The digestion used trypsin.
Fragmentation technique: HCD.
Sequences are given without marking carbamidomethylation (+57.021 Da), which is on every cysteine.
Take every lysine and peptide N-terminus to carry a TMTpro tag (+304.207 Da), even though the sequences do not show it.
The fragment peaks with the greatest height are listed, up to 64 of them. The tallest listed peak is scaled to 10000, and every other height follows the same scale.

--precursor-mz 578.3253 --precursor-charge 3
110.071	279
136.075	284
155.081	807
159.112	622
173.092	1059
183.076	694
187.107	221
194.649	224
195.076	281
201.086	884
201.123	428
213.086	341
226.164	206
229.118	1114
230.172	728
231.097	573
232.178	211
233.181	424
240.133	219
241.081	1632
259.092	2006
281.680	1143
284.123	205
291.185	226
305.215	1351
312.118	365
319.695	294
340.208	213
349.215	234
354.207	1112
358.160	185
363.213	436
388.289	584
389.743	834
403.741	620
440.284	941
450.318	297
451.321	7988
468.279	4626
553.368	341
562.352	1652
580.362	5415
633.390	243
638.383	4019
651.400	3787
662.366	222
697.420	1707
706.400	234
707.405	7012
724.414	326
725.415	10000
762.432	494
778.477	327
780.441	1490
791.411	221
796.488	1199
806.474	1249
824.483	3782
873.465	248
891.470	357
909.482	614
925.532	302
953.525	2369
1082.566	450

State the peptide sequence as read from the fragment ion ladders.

Precursor m/z = 578.3253, charge = 3+, neutral mass = 1731.954 Da.

The y series is read from the C-terminus and starts from water plus a proton (19.018):
y1 451.321: +432.303 = K(+304.21)
y2 580.362: +129.041 = E
y3 651.400: +71.038 = A
y4 780.441: +129.041 = E
y5 909.482: +129.041 = E
Difference between MH+ and the last y ion: 823.48 = an open gap

Start at 1.007 (a proton) and follow the b series from the N-terminus:
b1 468.279: +467.272 = Y with the terminal +304.21
b3 638.383: +170.104 = maybe A + V, or G + L/I; order not shown
b4 725.415: +87.032 = S
b5 824.483: +99.068 = V
b6 953.525: +129.042 = E
b7 1082.566: +129.041 = E
Step from the final b ion to the whole peptide (MH+ - H2O): 632.38 = an open gap

Result: Y[gap 170.104]SVEEAEK, incomplete where a mass is shown.

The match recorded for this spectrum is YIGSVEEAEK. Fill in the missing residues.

IG weighs 170.106, for the gap of 170.104.
Its calculated mass is 1731.954 Da, and the precursor gives 1731.954.

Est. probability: 99%
Ions assigned: 136.075 immonium Y, 159.112 int SV-CO, 173.092 int EA-CO, 183.076 int EA-H2O, 187.107 int SV, 201.086 int EA, 201.123 int VE-CO, 226.164 y1^2, 229.118 int VE, 231.097 int EE-CO, 241.081 int EE-H2O, 259.092 int EE, 281.680 y2-H2O^2, 305.215 tag ion, 358.160 int VEE, 440.284 a1, 451.321 y1, 468.279 b1, 553.368 a2, 562.352 y2-H2O, 580.362 y2, 633.390 y3-H2O, 638.383 b3, 651.400 y3, 697.420 a4, 707.405 b4-H2O, 725.415 b4, 762.432 y4-H2O, 780.441 y4, 796.488 a5, 806.474 b5-H2O, 824.483 b5, 891.470 y5-H2O, 909.482 y5, 925.532 a6, 953.525 b6, 1082.566 b7